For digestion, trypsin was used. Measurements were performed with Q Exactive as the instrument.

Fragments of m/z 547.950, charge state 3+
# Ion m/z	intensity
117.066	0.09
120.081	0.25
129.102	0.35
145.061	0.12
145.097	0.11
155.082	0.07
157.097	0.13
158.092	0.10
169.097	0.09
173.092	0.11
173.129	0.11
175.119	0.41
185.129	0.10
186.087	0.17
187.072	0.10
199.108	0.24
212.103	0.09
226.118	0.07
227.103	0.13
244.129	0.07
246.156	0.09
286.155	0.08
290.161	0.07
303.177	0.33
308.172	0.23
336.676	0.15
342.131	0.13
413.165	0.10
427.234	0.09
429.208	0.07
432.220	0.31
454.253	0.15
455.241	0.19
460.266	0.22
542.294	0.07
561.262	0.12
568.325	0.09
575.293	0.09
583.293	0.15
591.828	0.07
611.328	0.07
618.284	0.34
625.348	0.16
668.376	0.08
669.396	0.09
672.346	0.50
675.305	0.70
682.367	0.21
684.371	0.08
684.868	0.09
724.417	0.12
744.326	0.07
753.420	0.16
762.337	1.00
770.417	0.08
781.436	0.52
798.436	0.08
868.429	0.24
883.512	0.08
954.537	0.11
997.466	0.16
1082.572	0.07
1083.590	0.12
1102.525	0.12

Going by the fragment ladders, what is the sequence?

Taking the precursor at m/z 547.950 with its charge of 3+, we get a neutral mass of 1640.828 Da.

Beginning at water plus a proton (19.018), read the y ions from the C-terminus:
y1 175.119: +156.101 = R
y2 246.156: +71.037 = A
y3 303.177: +57.021 = G
y4 432.220: +129.043 = E
y5 561.262: +129.042 = E
y6 618.284: +57.022 = G
y7 675.305: +57.021 = G
y8 762.337: +87.032 = S
Step from the final y ion to the whole peptide (MH+): 879.50 = a gap, not read here

Series: b; read from: N-terminus; start: a proton (1.007):
b ion 308.172: +307.165 = a gap, not read here
b ion 455.241: +147.069 = F
b ion 568.325: +113.084 = L/I
b ion 625.348: +57.023 = G
b ion 724.417: +99.069 = V
b ion 781.436: +57.019 = G

Across the two ladders, b 781.436 to the complement of y 762.337: 99.07 = V

Result: [307.165 Da]FLGVGVSGGEEGAR, incomplete where a mass is shown. L = Leu or Ile.

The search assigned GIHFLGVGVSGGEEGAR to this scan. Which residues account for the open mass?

307.165 Da is GIH, whose residues add up to 307.164.
Its calculated mass is 1640.827 Da, and the precursor gives 1640.828.

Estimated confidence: confident
Explained peaks:
y1 175.119
y2 246.156
y3 303.177
y4 432.220
y5 561.262
y6 618.284
y7 675.305
y8 762.337
b3 308.172
b4 455.241
b5 568.325
b6 625.348
b7 724.417
b8 781.436
y1-NH3 158.092
y3-NH3 286.155
y8-H2O 744.326
b3-H2O 290.161
internal-SG-CO 117.066
internal-GV-CO 129.102
internal-SG 145.061
internal-GV 157.097
internal-GE 187.072
internal-GVS-H2O 226.118
internal-GVS 244.129
immonium F 120.081